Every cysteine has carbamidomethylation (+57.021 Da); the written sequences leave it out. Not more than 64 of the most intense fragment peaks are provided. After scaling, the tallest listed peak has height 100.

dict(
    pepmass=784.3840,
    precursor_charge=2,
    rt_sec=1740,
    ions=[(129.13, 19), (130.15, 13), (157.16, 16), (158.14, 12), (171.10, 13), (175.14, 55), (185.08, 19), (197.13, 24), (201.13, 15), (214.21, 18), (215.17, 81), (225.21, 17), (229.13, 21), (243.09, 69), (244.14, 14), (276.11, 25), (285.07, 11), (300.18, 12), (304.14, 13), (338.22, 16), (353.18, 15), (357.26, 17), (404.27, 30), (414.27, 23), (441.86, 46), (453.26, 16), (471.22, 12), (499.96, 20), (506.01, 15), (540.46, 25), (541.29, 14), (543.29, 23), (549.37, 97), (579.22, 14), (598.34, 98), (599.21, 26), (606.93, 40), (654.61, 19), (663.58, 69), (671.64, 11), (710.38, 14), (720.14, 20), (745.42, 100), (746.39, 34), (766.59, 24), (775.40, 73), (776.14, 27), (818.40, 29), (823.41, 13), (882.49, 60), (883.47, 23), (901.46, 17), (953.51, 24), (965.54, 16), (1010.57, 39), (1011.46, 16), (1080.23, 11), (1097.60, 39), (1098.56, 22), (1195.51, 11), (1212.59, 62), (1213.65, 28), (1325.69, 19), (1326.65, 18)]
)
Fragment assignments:
y1 +R: 175.14
y2 +T: 276.11
y3 +Q: 404.27
y5 +GH: 598.34
y6 +F: 745.42
y7 +H: 882.49
y7^2+: 441.86
y8 +A: 953.51
y9 +G: 1010.57
y9^2+: 506.01
y10 +S: 1097.60
y10^2+: 549.37
y11 +D: 1212.59
y11^2+: 606.93
y12 +L: 1325.69
y12^2+: 663.58
y13^2+ +L: 720.14
b2 +Q(+0.98)L: 243.09
b4 +LD: 471.22
b8: 823.41
y1-H2O: 157.16
y11-NH3: 1195.51
b2-H2O: 225.21
b3-H2O: 338.22
b4-H2O: 453.26
a2: 215.17
y4 or b5-NH3: 541.29
prec-H2O^2+: 775.40
y5 isotope: 599.21
y6 isotope: 746.39
y7 isotope: 883.47
y9 isotope: 1011.46
y10 isotope: 1098.56
y11 isotope: 1213.65
y12 isotope: 1326.65
Leading candidate: Q(+0.98)LLDSGAHFGHQTR
ID confidence: 0.98
Calculated monoisotopic mass: 1566.7539 Da
Precursor mass error: -0.3 ppm
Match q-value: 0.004
From protein: Small ribosomal subunit protein uS2 (rpsB, A0QVB8)

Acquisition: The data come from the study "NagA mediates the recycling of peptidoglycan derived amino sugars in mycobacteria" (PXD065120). organism=Mycolicibacterium smegmatis. The sample: material: whole cells; medium: Middlebrook 7H9; time: mid-exponential phase (OD600 0.8); genotype: wild type. The digestion used trypsin. The experiment used Orbitrap Fusion as its mass spectrometer. Fragment m/z values are accurate only to about 0.5.